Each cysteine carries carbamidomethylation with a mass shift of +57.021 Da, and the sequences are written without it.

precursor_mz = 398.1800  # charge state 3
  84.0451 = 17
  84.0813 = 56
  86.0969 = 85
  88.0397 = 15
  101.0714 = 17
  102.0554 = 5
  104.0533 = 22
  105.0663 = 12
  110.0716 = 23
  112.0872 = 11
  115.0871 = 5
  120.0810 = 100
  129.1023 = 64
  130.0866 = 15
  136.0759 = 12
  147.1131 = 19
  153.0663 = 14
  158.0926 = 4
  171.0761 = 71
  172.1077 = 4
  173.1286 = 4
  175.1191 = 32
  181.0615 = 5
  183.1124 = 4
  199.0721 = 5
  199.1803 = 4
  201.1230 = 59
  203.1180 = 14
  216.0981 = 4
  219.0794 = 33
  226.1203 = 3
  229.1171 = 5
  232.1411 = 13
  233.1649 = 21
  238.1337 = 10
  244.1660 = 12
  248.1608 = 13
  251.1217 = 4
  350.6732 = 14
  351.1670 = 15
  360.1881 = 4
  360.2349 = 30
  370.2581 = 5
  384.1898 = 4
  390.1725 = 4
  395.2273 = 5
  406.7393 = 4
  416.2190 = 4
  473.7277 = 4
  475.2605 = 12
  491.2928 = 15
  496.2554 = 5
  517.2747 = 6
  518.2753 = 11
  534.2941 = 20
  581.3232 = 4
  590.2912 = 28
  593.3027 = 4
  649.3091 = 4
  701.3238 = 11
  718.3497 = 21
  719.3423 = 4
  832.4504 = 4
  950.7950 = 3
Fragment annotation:
mz,ion
175.1191,y1 +R
232.1411,y2 +G
360.2349,y3 +K
475.2605,y4 +D
238.1337,y4 2+
590.2912,y5 +D
718.3497,y6 +Q
416.2190,y7 2+ +L
473.7277,y8 2+ +D
158.0926,y1-NH3
172.1077,y3-NH3 2+
701.3238,y6-NH3
350.6732,y6-H2O 2+
351.1670,y6-NH3 2+
88.0397,a1
219.0794,a2
84.0451,Imm-Q-NH3
84.0813,Imm-K-NH3
86.0969,Imm-L/I
101.0714,Imm-Q
104.0533,Imm-M
112.0872,Imm-R-NH3
Leading candidate: DMDLQDDKGR [99%]
Formula: C46H77N15O20S | Theoretical neutral mass: 1191.5190 Da | Precursor mass error: -0.7 ppm | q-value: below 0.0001 | Organism: Dreissena polymorpha | Order not fixed by the main ion series: D1-M2

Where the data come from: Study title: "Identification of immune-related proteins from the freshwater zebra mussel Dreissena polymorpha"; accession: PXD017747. The sample material stems from Dreissena polymorpha. The digestion used trypsin. Instrument | Q Exactive HF.